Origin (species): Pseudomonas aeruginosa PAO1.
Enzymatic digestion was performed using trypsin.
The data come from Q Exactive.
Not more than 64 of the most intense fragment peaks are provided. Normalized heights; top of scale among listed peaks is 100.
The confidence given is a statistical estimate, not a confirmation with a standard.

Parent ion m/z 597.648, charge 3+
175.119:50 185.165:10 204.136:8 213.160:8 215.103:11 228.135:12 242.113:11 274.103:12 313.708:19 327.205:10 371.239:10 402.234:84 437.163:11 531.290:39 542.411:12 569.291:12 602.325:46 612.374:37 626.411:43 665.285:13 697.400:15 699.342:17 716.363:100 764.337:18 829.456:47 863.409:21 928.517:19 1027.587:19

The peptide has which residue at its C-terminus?
Arginine (R)

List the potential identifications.
VDTGDYIVVINAEQVR, probability 0.99

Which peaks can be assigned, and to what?
y1 175.12, int IV-CO 185.17, int IV 213.16, b2 215.10, int IN 228.14, int DTG 274.10, int VIN 327.21, int TGDY 437.16, y4 531.29, y5 602.33, y6-NH3 699.34, y6 716.36, b7 764.34, y7 829.46, b8 863.41, y8 928.52, y9 1027.59

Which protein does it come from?
Large ribosomal subunit protein uL13 (rplM, Q9HVY2), residues 48 to 63.

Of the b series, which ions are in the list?
b2, b7 and b8.

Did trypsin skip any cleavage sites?
Count: 0.